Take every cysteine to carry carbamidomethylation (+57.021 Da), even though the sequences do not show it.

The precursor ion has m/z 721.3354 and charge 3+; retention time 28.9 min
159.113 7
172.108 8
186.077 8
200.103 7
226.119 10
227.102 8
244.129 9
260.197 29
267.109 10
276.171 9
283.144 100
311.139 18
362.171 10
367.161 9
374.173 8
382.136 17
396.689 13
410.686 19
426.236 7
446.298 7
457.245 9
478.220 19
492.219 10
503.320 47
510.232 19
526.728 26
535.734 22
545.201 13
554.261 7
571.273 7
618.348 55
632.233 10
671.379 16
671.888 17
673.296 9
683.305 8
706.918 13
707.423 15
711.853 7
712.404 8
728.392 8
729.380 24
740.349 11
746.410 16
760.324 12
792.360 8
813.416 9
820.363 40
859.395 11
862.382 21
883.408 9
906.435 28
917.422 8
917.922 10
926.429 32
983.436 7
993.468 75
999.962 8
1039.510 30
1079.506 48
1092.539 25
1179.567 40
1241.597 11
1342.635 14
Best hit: YFKDEHYSVSCQN[Deamidated]GSVLK (confidence 99%)
Chemical formula: C95H140N24O32S; Mass error: +2.7 ppm; Share of listed intensity explained: 68%; Order taken from the database: S15-V16, L17-K18
Peak identities: 283.144 (a2) | 993.468 (y9) | 618.348 (y6) | 503.320 (y5) | 1179.567 (y11) | 820.363 (b6) | 926.429 (y16++) | 260.197 (y2) | 906.435 (y8) | 526.728 (b8-H2O++) | 1092.539 (y10) | 729.380 (y7-NH3) | 535.734 (b8++) | 862.382 (y15++) | 410.686 (b6++) | 510.232 (KDEH internal) | 311.139 (b2) | 382.136 (DEH internal) | 746.410 (y7) | 1342.635 (y12) | 545.201 (DEHY internal) | 740.349 (y13++) | 267.109 (EH internal) | 492.219 (b7++) | 917.922 (y16-NH3++) | 276.171 (FK internal) | 244.129 (KD internal) | 999.962 (y17++) | 683.305 (b5) | 917.422 (y16-H2O++) | 728.392 (y7-H2O) | 554.261 (b4) | 446.298 (y4) | 983.436 (b7)

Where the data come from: Digestion of the proteins employed trypsin. Data acquired on Q Exactive.